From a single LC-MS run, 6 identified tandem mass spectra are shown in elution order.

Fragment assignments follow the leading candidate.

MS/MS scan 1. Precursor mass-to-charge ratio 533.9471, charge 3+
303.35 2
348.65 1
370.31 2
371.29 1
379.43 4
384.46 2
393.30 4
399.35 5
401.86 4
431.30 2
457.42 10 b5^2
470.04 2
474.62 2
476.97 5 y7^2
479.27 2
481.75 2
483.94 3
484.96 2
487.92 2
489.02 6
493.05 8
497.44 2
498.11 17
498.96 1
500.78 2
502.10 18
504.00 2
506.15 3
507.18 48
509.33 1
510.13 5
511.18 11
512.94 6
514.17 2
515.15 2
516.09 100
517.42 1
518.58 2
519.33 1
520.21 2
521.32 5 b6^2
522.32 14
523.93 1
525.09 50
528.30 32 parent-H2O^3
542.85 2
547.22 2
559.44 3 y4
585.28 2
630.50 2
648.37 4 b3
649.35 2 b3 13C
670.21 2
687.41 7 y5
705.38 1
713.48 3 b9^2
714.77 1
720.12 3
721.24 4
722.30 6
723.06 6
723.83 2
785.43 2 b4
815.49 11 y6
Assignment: (+304.21)-QNTHQQQQQR
Confidence in the match: 0.99

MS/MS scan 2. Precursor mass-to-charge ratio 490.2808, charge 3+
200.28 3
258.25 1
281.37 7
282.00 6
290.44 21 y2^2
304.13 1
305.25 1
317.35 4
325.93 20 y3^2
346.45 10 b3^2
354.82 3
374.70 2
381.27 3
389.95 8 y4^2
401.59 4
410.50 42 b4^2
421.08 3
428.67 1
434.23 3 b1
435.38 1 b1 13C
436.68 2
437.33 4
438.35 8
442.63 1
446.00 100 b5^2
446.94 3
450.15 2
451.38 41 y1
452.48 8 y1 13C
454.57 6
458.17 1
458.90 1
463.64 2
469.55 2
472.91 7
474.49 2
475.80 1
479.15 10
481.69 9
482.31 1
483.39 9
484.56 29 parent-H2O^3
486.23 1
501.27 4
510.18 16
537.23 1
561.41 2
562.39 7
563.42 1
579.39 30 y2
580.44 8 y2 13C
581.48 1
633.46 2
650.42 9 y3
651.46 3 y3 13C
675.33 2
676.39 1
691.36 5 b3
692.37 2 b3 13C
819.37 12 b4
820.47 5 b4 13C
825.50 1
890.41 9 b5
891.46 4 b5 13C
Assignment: (+304.21)-EQEQAQK(+304.21)
Confidence in the match: 0.99

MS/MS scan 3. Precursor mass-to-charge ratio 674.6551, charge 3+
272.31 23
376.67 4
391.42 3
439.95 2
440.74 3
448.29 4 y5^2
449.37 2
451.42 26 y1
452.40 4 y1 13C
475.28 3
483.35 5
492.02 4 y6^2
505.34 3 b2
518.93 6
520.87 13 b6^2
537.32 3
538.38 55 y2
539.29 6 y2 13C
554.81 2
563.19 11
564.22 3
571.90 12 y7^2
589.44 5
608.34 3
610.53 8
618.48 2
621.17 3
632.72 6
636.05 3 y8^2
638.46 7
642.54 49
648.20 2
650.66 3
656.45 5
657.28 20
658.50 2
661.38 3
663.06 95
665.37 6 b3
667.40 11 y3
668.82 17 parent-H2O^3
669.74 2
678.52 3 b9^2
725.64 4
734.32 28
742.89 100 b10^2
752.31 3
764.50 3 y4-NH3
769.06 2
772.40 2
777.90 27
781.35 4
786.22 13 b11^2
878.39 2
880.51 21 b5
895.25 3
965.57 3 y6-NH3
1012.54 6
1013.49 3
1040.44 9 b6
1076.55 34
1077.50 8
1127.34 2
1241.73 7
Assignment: (+304.21)-AEC(+57.02)SQC(+57.02)SNNESK(+304.21)
Confidence in the match: 0.99

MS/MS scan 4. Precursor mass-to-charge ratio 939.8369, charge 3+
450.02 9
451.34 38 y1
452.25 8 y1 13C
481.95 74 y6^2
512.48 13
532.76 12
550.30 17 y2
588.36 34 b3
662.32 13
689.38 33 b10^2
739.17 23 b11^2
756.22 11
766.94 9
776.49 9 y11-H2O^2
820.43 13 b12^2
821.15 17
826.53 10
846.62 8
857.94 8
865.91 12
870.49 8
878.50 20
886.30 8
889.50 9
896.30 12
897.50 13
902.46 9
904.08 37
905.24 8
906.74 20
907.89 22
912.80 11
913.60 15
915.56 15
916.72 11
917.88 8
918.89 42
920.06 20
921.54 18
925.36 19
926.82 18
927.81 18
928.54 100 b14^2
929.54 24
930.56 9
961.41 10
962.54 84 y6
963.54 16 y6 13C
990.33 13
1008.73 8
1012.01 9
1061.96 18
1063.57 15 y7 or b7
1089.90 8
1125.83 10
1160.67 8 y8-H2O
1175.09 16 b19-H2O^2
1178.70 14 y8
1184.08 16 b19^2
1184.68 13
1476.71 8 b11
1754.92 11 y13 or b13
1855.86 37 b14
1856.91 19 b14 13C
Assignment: (+304.21)-GLLPSQYGQEVYDTPPM(+15.99)AVK(+304.21)
Confidence in the match: 0.90

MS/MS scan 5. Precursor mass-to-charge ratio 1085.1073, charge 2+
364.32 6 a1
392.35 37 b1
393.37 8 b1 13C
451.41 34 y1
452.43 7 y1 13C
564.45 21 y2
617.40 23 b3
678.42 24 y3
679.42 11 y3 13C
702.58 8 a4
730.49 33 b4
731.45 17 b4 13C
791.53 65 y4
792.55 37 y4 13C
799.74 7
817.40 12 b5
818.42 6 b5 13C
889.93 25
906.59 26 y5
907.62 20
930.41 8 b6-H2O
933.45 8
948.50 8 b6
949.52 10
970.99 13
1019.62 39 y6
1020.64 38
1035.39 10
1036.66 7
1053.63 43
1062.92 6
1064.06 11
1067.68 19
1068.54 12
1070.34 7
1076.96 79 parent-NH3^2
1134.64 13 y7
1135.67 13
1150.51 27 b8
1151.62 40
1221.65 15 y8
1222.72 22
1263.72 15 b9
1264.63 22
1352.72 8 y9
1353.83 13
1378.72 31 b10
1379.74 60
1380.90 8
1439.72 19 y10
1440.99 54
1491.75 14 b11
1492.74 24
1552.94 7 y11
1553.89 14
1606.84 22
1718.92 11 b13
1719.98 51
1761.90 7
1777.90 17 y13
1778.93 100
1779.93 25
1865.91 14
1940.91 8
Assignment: (+304.21)-SPQISMSDIDLNLK(+304.21)
Confidence in the match: 0.99

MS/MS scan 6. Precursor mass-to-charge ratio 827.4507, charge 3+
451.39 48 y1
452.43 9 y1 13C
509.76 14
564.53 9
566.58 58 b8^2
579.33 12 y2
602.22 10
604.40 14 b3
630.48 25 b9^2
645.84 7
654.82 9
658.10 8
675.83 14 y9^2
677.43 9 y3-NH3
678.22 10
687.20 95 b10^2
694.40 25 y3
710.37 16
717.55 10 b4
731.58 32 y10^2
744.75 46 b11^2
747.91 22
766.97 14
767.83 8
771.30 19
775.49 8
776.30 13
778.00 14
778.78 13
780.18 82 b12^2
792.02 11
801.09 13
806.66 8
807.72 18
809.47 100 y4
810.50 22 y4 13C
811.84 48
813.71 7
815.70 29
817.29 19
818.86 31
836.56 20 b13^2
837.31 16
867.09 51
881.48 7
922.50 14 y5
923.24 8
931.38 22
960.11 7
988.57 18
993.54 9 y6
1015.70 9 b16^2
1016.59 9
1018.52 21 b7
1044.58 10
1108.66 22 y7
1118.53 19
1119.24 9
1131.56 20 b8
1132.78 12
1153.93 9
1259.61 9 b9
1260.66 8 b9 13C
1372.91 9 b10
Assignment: (+304.21)-AVELGDELQIDAIDDQK(+304.21)
Confidence in the match: 0.99

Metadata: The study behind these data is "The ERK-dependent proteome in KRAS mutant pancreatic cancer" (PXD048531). Sample: Homo sapiens. The sample: material: cultured cells; health: pancreatic ductal adenocarcinoma (KRAS mutant); extract: total peptides (global proteome); multiplexed conditions: SCH772984 1 uM vs vehicle (DMSO), 1 h and 24 h; fraction: 8. The protease used was trypsin. Which instrument and fragmentation? Orbitrap Fusion Lumos and CID. MS2 resolution: low (0.5 m/z tolerance).